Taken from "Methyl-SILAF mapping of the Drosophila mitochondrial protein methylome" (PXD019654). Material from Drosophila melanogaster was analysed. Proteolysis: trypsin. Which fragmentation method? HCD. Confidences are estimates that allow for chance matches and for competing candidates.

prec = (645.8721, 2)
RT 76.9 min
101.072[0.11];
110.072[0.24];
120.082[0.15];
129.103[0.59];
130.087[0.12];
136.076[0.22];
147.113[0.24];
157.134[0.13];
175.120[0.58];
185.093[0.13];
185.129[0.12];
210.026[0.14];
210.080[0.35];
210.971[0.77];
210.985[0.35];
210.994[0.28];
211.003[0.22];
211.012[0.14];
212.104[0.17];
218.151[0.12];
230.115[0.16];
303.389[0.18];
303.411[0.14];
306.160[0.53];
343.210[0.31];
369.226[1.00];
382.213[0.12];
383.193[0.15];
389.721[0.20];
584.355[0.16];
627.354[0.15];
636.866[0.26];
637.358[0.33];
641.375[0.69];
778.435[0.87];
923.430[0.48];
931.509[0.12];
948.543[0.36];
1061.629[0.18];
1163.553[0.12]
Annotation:
y7 778.435
y6 641.375
y1 175.120
precursor-17^2 637.358
y3 343.210
precursor-18^2 636.866
immonium H 110.072
y7^2 389.721
y10 1061.629
b2-18 212.104
y5 584.355
b2 230.115
b4-17 383.193
b9-17 931.509
b4-18 382.213
a1 101.072
Best hit: QTLGIHGLQPAR
Assignment confidence: very high
Modifications: none | Calculated monoisotopic mass: 1289.7204 Da | Precursor mass error: +7.1 ppm | Explained intensity: 40% | Backbone bonds with an ion: 6 of 11 | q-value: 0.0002 | Source protein: Malic enzyme (Men-b, E1JIZ4) | Taxon: Drosophila melanogaster | Neutral mass: 1289.730 Da